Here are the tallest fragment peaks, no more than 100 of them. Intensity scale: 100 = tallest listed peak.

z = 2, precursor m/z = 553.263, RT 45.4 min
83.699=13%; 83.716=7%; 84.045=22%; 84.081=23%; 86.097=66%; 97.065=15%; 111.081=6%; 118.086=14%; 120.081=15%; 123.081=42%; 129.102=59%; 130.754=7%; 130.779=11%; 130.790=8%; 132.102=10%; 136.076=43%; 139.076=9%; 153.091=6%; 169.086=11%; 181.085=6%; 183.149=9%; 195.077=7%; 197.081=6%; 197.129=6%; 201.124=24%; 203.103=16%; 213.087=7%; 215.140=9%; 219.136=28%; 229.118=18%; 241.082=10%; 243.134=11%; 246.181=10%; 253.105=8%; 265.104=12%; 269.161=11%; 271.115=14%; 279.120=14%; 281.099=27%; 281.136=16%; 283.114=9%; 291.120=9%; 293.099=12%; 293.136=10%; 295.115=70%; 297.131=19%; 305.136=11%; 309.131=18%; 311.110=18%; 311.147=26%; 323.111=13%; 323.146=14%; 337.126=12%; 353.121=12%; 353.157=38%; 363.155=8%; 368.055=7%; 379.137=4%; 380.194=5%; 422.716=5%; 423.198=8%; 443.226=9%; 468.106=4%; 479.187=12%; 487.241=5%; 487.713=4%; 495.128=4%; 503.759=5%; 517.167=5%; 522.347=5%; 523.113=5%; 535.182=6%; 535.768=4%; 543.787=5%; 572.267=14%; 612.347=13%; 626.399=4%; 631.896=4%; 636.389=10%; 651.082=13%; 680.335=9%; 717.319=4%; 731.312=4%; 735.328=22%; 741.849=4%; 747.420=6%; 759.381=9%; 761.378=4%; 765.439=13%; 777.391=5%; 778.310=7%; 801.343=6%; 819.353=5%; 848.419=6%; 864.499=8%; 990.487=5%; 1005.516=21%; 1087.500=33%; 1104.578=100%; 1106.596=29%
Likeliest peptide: QELYESSHI (confidence 90%)
Modifications: none | Formula: C48H72N12O18 | Intensity explained: 16% | Neutral mass: 1104.511 Da | Order not shown by the fragments: Q1-E2
Marked peaks: {"86.097": "L/I immonium", "136.076": "Y immonium", "735.328": "y6", "84.045": "E-H2O immonium", "572.267": "y5", "269.161": "y2", "241.082": "b2-NH3", "132.102": "y1", "443.226": "y4", "848.419": "y7", "819.353": "b7-H2O", "487.713": "b8++", "717.319": "y6-H2O"}

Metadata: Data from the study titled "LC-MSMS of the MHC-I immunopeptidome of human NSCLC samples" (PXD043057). Source species: Homo sapiens. Experimental condition: material: lung tumor tissue; clinical group: non-small cell lung carcinoma; extract: MHC class I immunoprecipitation (W6/32), eluted peptides. Was there a digestion step? No, the peptides were measured without protease treatment. Measured on orbitrap.